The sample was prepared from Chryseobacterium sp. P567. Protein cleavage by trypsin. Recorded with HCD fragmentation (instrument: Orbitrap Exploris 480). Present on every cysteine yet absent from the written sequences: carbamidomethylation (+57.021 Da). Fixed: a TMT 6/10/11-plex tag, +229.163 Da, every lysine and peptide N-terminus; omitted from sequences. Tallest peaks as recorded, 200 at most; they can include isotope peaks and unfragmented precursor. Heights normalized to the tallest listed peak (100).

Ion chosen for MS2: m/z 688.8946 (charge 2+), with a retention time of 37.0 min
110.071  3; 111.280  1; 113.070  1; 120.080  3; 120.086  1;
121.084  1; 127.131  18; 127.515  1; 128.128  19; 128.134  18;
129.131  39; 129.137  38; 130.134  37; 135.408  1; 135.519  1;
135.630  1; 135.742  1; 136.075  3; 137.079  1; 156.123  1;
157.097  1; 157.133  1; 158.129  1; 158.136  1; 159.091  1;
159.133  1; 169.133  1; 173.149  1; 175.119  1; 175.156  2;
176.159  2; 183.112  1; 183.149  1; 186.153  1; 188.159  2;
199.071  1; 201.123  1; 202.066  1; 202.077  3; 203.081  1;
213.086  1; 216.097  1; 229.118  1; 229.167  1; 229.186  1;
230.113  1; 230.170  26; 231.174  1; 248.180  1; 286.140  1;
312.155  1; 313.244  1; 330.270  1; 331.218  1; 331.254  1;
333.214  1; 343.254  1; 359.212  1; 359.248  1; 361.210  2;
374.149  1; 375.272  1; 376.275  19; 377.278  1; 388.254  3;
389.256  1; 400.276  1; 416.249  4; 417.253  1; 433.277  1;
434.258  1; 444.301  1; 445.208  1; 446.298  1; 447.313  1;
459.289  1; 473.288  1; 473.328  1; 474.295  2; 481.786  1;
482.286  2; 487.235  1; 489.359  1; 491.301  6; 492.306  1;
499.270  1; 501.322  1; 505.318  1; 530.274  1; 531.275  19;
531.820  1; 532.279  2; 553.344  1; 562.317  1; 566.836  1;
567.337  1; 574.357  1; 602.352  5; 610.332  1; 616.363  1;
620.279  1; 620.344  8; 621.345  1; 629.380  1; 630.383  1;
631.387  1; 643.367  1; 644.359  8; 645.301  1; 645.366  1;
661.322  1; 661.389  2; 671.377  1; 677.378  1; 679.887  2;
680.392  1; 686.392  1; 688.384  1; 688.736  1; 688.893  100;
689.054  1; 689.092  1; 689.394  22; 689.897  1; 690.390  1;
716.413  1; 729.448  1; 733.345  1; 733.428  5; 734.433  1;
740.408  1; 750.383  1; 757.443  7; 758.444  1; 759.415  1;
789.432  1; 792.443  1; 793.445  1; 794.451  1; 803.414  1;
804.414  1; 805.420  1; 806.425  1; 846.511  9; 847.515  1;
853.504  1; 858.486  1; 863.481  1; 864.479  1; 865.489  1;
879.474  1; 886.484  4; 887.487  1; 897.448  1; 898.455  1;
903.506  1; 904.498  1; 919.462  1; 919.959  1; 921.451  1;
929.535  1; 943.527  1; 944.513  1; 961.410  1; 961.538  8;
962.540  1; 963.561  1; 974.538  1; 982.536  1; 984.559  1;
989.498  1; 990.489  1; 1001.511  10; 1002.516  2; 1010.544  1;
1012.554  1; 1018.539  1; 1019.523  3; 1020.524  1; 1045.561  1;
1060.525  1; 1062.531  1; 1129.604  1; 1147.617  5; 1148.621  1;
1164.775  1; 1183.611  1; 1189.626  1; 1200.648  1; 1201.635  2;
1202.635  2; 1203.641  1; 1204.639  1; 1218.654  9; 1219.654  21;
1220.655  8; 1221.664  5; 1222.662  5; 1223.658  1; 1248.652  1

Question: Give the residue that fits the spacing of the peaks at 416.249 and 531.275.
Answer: The gap equals 115.026 and corresponds to aspartate (D), which has a residue mass of 115.027.

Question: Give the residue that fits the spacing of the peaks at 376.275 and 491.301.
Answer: The distance between the peaks is 115.026, which fits the residue mass of aspartate (D), 115.027.

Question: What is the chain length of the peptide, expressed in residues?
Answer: It contains 7 residues.

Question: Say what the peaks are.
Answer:
ion	m/z
y1 +K	376.275
y2 +D	491.301
y3 +E	620.344
y4 +I	733.428
y5 +L	846.511
y6 +D	961.538
b1 +W	416.249
b2 +D	531.275
b3 +L	644.359
b4 +I	757.443
b5 +E	886.484
b6 +D	1001.511
y1-NH3	359.248
y2-H2O	473.288
y6-H2O	943.527
y6-NH3	944.513
a1	388.254
a3	616.363
a4	729.448
a5	858.486
precursor-H2O^2+	679.887
precursor^2+	688.893
internal DL-CO	201.123
internal DL	229.118
Imm-W	159.091
whole tag	230.170
tag reporter	127.131
tag reporter	128.128
tag reporter	128.134
tag reporter	129.131
tag reporter	129.137
tag reporter	130.134
whole tag isotope	231.174
y1 isotope	377.278
a1 isotope	389.256
b1 isotope	417.253
y2 isotope	492.306
b2 isotope	532.279
y3 isotope	621.345
b3 isotope	645.366
precursor-H2O^2+ isotope	680.392
precursor^2+ isotope	689.394
precursor^2+ 2nd isotope	689.897
y4 isotope	734.433
b4 isotope	758.444
y5 isotope	847.515
b5 isotope	887.487
y6 isotope	962.540
b6 isotope	1002.516

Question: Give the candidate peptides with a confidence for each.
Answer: WDLIEDK
Est. probability: 99%
Lower-ranked matches: -

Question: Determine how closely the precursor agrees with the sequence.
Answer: A theoretical m/z of 688.8949 puts the error at -0.5 ppm.

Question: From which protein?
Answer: GTPase Der (der, A0A3G5Z0D3, Chryseobacterium indologenes), residues 296 to 302.

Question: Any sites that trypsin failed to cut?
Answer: No, none.